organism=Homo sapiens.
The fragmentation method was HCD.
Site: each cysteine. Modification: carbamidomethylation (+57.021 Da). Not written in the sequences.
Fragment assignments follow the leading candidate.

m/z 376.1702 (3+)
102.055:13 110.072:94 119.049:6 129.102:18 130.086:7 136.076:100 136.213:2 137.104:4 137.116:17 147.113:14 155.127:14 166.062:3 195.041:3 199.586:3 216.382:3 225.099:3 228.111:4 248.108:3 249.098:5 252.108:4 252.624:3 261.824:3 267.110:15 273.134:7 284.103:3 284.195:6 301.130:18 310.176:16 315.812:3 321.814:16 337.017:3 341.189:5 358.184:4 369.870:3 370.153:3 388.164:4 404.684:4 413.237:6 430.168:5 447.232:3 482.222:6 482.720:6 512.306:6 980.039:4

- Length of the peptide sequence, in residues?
  Length: 8 residues.

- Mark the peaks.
  136.076 is imm Y, 110.072 is imm H, 301.130 is b2, 129.102 is y1-H2O, 310.176 is y2, 321.814 is y7(3+), 267.110 is b4-H2O(2+), 147.113 is y1, 102.055 is imm E, 130.086 is y1-NH3, 273.134 is a2, 482.720 is y7(2+) iso1, 482.222 is y7(2+), 404.684 is y6-H2O(2+), 388.164 is b3, 447.232 is y3, 370.153 is b3-H2O, 225.099 is int. HS

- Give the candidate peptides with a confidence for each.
  1. YHSYEHYK - 0.85
2. something unlisted - 0.15